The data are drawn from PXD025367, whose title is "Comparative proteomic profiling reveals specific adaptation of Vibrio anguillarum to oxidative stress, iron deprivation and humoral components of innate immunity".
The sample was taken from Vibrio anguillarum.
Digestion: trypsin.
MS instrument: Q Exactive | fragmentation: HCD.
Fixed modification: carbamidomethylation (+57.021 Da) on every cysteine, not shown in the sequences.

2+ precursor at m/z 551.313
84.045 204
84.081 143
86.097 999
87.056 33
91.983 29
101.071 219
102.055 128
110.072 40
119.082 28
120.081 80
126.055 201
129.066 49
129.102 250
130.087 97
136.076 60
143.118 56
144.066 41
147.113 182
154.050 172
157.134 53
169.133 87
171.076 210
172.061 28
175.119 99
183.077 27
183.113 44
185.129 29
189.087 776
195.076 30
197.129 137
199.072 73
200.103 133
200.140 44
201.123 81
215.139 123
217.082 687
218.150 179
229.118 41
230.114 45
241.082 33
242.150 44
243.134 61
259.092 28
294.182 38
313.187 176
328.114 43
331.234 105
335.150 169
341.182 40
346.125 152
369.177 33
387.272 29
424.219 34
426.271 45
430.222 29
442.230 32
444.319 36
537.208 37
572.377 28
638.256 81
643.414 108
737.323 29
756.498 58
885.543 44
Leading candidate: SEELAQIIAK
Reliability: high, 99%
Elemental formula: C48H84N12O17 | Calculated mass: 1100.6077 Da | Bonds covered: 8 of 9 | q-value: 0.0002 | Organism: Vibrio anguillarum | Observed mass: 1100.611 Da | Residues whose order the peaks leave open: S1-E2
Peak assignments: {"Imm-L/I": 86.097, "a2": 189.087, "b2": 217.082, "y1-18": 129.102, "Imm-Q": 101.071, "Imm-E-18": 84.045, "y1": 147.113, "y2": 218.150, "int LAQ": 313.187, "b3": 346.125, "Imm-K-17": 84.081, "int AQ": 200.103, "Imm-E": 102.055, "int EL-28": 215.139, "y6": 643.414, "y3": 331.234, "y1-17": 130.087, "y2-17": 201.123, "b2-18": 199.072, "int EL": 243.134, "y7": 756.498, "int LA-28": 157.134, "int LAQI": 426.271, "y2-18": 200.140, "y8": 885.543, "int QI": 242.150, "b3-18": 328.114, "y4": 444.319, "int EE-18": 241.082, "int ELAQ": 442.230, "int LA": 185.129, "int EE": 259.092, "y5": 572.377}